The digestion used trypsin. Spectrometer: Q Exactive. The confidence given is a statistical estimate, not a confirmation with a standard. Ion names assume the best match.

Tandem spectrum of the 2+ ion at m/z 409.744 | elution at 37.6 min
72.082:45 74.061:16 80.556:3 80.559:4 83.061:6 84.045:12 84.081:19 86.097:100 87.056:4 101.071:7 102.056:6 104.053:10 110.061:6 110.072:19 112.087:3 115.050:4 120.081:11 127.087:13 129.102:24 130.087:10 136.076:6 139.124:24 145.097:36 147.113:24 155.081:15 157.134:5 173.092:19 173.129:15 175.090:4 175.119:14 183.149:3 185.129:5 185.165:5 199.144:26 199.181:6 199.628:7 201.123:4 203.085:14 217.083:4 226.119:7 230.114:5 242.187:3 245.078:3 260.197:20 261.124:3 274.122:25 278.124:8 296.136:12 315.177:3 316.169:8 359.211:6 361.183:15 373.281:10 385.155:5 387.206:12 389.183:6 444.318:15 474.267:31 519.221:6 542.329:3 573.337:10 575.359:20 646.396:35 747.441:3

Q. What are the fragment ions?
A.
147.11	y1 +K
260.20	y2 +L
373.28	y3 +I
444.32	y4 +A
575.36	y5 +M
646.40	y6 +A
747.44	y7 +T
173.09	b2 +AT
129.10	y1-H2O
130.09	y1-NH3
155.08	b2-H2O
226.12	b3-H2O
145.10	a2
274.12	int. AMA
316.17	int. MAI
387.21	int. AMAI
74.06	T immonium
84.08	K-NH3 immonium
86.10	L/I immonium
104.05	M immonium

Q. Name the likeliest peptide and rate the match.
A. ATAMAILK
Confidence in the match: almost certain
Close rivals: none in contention
Likely interfering peptide: KLATQLVLGER, 3+, precursor 409.92. Ions: y1 175.12, b2 242.19, y3 361.18, y4 474.27, b5 542.33, y5 573.34